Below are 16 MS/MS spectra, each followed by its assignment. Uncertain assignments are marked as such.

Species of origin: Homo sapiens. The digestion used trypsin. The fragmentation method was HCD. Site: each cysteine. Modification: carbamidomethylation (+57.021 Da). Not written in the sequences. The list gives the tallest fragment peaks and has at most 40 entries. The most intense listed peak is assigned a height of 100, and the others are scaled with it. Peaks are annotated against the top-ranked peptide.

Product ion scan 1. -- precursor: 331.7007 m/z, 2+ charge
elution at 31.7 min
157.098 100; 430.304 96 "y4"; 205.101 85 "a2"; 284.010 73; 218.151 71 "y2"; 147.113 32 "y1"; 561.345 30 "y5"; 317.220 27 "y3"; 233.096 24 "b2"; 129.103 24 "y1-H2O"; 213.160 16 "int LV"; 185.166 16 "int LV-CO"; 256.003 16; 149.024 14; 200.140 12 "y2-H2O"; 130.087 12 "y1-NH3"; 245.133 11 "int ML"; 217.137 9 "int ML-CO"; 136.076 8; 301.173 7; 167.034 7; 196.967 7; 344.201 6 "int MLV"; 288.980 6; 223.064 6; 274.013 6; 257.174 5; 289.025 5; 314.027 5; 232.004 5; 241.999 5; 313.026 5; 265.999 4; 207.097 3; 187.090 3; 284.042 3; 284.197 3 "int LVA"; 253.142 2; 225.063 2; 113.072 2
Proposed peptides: {"TMLVAK": 0.99}
Formula: C29H55N7O8S | Error: +5.4 ppm | Taxon: Homo sapiens | Stretches of unproven order: none

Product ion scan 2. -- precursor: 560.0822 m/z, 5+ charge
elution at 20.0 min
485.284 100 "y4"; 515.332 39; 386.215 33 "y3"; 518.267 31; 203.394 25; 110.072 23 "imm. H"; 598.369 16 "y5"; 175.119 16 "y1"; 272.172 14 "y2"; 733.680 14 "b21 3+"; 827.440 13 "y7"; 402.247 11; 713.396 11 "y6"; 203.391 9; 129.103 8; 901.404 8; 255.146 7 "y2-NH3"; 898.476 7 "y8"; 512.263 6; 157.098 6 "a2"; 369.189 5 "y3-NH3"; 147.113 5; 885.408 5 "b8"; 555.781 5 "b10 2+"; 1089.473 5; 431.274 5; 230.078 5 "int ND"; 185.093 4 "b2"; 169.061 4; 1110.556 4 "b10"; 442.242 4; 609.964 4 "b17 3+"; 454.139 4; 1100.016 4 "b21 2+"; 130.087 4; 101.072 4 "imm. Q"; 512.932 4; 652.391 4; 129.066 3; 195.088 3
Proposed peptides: {"PSGQTEREPKPGPSHNQAANDIVNPR": 0.90}
Formula: C116H186N40O41 | Error: +1.7 ppm | Taxon: Homo sapiens | Stretches of unproven order: P1-S2, G3-E8, P9-K10, P11-Q17

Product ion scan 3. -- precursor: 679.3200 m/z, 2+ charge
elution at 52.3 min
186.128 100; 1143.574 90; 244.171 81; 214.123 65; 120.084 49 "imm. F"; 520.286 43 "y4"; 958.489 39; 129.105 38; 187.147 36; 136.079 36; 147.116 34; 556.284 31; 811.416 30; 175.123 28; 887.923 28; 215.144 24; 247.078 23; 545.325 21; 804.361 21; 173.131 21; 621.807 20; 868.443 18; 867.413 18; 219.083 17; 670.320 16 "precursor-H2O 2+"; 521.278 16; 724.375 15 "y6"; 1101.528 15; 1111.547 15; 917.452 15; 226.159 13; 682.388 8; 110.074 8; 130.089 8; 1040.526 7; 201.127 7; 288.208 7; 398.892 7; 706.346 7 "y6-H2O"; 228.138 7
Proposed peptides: {"NVGQ(deam)FSGFPFEK": 0.30, "N(deam)VGQFSGFPFEK": 0.15, "NVGQFSGFPFEK picked at isotope +1": 0.15}

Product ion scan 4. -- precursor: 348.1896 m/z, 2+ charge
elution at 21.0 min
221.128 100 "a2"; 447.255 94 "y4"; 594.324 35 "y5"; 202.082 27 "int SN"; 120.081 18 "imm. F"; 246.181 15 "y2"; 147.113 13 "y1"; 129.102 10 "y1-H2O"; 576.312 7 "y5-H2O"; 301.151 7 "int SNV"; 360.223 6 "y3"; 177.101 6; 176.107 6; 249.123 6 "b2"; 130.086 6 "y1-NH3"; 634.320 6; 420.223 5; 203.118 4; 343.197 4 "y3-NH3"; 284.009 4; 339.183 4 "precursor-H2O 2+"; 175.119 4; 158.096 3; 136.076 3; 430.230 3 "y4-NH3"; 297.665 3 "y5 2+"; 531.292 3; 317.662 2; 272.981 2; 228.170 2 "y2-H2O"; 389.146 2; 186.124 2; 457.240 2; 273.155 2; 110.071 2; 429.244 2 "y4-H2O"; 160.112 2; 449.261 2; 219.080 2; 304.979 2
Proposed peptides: {"TFSNVK": 0.99}
Formula: C31H50N8O10 | Error: -0.5 ppm | Taxon: Homo sapiens | Stretches of unproven order: none

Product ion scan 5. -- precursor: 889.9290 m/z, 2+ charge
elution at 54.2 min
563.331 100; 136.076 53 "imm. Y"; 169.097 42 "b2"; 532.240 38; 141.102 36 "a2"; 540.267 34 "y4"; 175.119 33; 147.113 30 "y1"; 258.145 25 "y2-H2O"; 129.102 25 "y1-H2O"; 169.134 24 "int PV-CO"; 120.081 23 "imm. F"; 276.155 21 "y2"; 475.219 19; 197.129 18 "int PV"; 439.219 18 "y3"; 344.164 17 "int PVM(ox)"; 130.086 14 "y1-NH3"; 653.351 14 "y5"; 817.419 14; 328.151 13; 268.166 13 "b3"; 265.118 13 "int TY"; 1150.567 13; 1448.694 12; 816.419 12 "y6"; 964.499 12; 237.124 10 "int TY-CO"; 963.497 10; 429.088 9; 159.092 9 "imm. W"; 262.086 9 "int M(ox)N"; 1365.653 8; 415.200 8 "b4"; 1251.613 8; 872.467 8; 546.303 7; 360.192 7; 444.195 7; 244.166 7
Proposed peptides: {"APVM(ox)NTWFYITYEK": 0.99}
Formula: C85H119N17O23S | Error: +2.8 ppm | Stretches of unproven order: A1-P2, N5-F8

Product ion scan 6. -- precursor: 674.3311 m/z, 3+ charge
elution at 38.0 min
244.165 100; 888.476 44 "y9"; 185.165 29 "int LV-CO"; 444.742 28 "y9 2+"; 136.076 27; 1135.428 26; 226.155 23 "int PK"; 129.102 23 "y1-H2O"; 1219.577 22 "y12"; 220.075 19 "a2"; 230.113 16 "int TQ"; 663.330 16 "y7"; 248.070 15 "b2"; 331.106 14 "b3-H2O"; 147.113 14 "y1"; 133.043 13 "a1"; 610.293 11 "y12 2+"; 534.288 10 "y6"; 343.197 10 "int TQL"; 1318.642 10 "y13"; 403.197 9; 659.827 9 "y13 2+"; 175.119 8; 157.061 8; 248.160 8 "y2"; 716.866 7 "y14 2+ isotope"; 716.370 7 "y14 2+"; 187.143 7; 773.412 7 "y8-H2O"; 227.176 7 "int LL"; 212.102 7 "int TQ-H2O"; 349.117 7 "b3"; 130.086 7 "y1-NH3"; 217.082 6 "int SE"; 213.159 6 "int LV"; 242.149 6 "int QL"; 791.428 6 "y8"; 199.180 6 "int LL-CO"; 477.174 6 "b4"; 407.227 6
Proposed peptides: {"CSTQLLVSEDPKEGGATTK": 0.99}
Formula: C83H141N23O33S | Error: -3.4 ppm | Taxon: Homo sapiens | Stretches of unproven order: C1-S2, S8-D10, G14-T17

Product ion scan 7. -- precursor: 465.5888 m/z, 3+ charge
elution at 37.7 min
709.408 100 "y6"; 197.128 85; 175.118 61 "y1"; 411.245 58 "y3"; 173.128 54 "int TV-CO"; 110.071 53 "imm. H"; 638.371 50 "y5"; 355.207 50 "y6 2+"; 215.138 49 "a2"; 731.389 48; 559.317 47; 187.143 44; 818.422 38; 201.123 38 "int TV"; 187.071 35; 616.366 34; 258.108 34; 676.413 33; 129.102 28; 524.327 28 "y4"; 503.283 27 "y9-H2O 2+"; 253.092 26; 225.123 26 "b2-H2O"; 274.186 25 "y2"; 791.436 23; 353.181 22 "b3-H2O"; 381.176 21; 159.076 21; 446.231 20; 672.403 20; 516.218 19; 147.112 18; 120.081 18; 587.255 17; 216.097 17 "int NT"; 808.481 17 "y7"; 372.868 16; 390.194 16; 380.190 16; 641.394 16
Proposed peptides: {"ELQNTVANLHVR picked at isotope +1": 0.90}
Formula: C59H100N20O19 | Taxon: Homo sapiens | Stretches of unproven order: E1-T5

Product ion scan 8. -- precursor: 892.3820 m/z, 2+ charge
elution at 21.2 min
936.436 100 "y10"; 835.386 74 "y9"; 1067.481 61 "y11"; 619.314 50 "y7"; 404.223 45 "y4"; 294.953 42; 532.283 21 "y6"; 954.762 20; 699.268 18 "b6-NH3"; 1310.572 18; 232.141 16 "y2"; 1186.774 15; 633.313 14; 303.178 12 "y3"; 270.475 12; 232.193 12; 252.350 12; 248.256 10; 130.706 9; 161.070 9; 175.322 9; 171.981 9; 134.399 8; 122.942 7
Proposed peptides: {"ETENNQMTSESGATAGR picked at isotope +1": 0.85}
Formula: C67H111N23O32S | Taxon: Homo sapiens | Stretches of unproven order: E1-Q6, S9-E10, G12-A13, G16-R17

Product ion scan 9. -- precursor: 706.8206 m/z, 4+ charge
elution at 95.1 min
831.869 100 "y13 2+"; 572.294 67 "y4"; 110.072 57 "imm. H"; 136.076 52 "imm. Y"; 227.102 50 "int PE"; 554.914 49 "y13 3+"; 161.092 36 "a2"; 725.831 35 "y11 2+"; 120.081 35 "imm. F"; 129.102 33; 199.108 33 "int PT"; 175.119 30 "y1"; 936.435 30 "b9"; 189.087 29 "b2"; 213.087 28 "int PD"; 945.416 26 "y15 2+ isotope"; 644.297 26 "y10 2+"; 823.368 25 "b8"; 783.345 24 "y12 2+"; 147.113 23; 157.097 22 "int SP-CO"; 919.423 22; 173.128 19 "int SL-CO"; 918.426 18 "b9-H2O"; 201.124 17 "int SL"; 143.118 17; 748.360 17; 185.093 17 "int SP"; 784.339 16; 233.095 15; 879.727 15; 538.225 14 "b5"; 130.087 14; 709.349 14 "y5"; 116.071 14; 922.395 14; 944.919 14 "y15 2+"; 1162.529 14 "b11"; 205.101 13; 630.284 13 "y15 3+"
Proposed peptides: {"TSPDHPTSLPEPDYSEFQSHPYHR": 0.90}
Formula: C125H174N34O42 | Error: +0.3 ppm | Taxon: Homo sapiens | Stretches of unproven order: T1-S2, P3-H5, P6-S8, P10-E11, S15-S19, P21-H23

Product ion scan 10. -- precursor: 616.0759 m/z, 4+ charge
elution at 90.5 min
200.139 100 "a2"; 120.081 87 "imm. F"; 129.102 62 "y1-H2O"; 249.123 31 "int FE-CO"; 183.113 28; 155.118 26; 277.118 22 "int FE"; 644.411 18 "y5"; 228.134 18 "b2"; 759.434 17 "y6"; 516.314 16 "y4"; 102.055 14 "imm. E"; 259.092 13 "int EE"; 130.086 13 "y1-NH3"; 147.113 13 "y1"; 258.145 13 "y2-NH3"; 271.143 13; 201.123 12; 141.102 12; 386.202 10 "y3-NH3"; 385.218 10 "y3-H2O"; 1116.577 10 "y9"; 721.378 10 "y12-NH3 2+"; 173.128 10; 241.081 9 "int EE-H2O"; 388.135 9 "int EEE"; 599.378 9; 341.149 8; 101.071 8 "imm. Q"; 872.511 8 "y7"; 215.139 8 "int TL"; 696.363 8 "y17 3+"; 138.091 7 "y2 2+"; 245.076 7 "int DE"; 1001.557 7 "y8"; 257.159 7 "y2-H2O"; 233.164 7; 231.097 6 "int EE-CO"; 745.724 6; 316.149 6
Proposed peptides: {"NLFEEELKQTLDELDKLQQK": 0.99}
Formula: C108H177N27O38 | Error: -0.1 ppm | Taxon: Homo sapiens | Stretches of unproven order: N1-L2, E4-L11, L17-Q18

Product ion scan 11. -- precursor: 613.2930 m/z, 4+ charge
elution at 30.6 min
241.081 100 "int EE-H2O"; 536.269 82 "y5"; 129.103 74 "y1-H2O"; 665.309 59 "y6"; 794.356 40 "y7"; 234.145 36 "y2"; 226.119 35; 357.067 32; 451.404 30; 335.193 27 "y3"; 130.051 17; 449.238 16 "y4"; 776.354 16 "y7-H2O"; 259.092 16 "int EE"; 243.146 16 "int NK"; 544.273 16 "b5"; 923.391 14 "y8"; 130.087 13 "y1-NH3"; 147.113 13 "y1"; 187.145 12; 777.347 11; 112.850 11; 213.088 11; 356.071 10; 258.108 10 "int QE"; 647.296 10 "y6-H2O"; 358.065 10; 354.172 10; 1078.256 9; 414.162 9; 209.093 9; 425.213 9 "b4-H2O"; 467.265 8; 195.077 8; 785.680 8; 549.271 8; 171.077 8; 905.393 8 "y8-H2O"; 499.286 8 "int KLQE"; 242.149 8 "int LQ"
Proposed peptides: {"ANKETLENKLQEEEEESNTSK": 0.90}
Formula: C99H164N28O44 | Error: -1.1 ppm | Taxon: Homo sapiens | Stretches of unproven order: A1-T5, L6-E13

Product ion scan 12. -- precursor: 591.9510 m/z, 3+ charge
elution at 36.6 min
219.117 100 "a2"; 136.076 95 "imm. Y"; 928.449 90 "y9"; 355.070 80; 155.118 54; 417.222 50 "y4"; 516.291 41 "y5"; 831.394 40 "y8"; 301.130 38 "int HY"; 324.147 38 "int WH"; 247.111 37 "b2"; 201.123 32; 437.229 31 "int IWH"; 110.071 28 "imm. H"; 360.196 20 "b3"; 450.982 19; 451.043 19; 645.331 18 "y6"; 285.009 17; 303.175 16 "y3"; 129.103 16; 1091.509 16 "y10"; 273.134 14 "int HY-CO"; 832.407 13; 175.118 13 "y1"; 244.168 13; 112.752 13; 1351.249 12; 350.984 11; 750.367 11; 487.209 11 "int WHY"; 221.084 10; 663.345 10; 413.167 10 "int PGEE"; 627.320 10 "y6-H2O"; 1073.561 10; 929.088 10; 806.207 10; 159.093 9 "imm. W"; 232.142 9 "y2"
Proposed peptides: {"M(ox)VIWHYPGEEVNAGR": 0.99}
Formula: C79H116N22O23S | Error: +0.4 ppm | Taxon: Homo sapiens | Stretches of unproven order: M1-V2, W4-H5, G8-E9

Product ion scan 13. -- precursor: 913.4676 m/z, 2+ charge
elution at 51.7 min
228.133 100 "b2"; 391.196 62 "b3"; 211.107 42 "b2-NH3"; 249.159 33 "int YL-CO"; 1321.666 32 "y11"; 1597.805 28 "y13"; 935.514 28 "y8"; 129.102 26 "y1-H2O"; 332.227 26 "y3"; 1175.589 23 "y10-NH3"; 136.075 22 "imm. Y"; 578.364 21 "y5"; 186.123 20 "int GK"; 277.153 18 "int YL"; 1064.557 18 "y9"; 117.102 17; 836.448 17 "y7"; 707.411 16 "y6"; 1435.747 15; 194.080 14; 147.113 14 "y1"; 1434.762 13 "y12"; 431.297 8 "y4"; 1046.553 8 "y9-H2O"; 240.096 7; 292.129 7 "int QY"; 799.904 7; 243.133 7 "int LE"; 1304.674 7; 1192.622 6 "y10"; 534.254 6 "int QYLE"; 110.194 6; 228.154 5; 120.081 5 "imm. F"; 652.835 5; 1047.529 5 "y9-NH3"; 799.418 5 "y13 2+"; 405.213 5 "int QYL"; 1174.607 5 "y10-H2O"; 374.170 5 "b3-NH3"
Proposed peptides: {"VQYLEQEVEEFVGKK picked at isotope +1": 0.90}
Formula: C83H129N19O27 | Taxon: Homo sapiens | Stretches of unproven order: V1-Q2, G13-K14

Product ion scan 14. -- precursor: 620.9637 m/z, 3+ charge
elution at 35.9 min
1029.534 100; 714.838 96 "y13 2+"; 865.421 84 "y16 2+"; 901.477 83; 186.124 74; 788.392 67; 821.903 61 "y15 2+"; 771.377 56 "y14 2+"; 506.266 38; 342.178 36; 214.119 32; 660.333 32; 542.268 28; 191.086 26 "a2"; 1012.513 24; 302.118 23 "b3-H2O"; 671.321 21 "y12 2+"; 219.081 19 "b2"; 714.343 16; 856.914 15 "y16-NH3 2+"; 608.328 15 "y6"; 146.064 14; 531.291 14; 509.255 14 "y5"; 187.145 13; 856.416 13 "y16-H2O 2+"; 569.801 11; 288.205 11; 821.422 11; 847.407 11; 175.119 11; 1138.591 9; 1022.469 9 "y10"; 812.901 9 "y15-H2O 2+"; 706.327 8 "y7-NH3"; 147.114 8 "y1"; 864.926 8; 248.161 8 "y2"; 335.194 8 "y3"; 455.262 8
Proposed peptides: {"MSTLSYRPSDN(deam)VSSSTK": 0.99}
Formula: C76H125N21O31S | Error: +6.5 ppm | Taxon: Homo sapiens | Stretches of unproven order: Y6-R7, P8-N11

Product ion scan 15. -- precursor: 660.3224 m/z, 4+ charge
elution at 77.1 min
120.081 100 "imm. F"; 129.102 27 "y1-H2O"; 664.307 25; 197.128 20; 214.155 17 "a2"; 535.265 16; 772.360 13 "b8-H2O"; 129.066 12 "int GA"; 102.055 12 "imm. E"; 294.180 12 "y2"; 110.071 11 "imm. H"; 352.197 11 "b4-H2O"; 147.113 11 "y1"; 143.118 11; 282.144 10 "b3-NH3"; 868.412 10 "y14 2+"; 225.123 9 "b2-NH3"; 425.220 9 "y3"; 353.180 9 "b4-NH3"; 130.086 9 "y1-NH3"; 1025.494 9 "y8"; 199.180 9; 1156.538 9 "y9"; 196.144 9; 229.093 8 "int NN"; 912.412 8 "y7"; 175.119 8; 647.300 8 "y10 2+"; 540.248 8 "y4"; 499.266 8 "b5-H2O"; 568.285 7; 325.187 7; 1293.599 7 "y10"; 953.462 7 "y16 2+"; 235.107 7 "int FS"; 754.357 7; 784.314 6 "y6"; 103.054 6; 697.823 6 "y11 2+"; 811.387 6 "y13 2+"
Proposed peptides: {"QIGAFSEGINNLTHMLKEDDMFK": 0.99}
Formula: C115H180N30O37S2 | Error: +1.4 ppm | Taxon: Homo sapiens | Stretches of unproven order: Q1-E7, G8-I9, N11-L12, E18-D19

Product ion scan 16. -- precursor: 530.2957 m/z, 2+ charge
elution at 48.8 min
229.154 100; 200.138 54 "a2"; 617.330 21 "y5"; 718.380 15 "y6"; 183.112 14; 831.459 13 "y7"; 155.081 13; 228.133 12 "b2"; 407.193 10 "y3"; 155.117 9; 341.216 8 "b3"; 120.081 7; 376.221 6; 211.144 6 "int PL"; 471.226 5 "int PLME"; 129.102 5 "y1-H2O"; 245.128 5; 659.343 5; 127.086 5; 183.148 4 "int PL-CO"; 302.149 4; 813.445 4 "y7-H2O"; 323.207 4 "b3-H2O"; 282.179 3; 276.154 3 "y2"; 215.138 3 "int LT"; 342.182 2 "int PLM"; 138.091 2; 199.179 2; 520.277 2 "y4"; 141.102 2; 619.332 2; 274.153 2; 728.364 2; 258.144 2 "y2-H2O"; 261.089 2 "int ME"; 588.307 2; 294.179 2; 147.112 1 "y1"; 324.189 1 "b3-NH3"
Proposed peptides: {"NLLTPLMEK picked at isotope +1": 0.90}
Formula: C47H83N11O14S | Taxon: Homo sapiens | Stretches of unproven order: N1-L2